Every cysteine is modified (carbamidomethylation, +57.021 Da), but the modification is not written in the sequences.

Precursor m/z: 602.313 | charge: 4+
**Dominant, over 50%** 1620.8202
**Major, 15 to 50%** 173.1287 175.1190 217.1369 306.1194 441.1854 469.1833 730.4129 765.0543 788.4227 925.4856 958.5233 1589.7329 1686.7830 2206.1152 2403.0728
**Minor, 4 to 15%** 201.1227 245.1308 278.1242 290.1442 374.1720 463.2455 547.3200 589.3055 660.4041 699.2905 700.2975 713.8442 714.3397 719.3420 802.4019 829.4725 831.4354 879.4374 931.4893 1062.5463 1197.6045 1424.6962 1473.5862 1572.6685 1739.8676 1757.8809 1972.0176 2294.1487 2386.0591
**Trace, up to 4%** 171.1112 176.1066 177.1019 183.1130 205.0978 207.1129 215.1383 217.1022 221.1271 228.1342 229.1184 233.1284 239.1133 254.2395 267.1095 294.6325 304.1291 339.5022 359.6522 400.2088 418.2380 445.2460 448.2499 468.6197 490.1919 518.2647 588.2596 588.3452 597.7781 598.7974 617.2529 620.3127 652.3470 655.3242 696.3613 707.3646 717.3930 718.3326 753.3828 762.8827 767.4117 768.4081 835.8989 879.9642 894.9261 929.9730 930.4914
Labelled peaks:
175.1190  y1 +R
588.3452  y5
717.3930  y6 +E
788.4227  y7 +A
925.4856  y8 +H
463.2455  y8++
1062.5463  y9 +H
1424.6962  y12 +FNT
1620.8202  y14 +PV
1757.8809  y15 +H
879.4374  y15++
929.9730  y16++ +T
620.3127  y16+++
1972.0176  y17 +L
2206.1152  y19 +SF
765.0543  y20+++ +S
201.1227  b2 +LS
753.3828  y13-H2O++
802.4019  y14-NH3++
1739.8676  y15-H2O
183.1130  b2-H2O
768.4081  b7-H2O
173.1287  a2
Candidate sequences: {"LSSFLTHPVFNTHHAETNVVR": "99%"}
Modifications: none
Formula: C108H164N32O31
Calculated monoisotopic mass: 2405.2240 Da
Intensity explained: 37%
Bonds covered: 13 of 20
Precursor neutral mass: 2405.223 Da

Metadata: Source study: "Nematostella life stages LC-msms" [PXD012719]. Sample source (organism): Nematostella vectensis. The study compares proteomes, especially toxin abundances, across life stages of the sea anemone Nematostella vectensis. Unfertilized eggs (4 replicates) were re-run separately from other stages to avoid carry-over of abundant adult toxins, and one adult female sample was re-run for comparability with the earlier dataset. The protease here was trypsin. The experiment used Q Exactive as its mass spectrometer. The peak lists were processed by MaxQuant, which moves fragments of known charge to their 1+ m/z.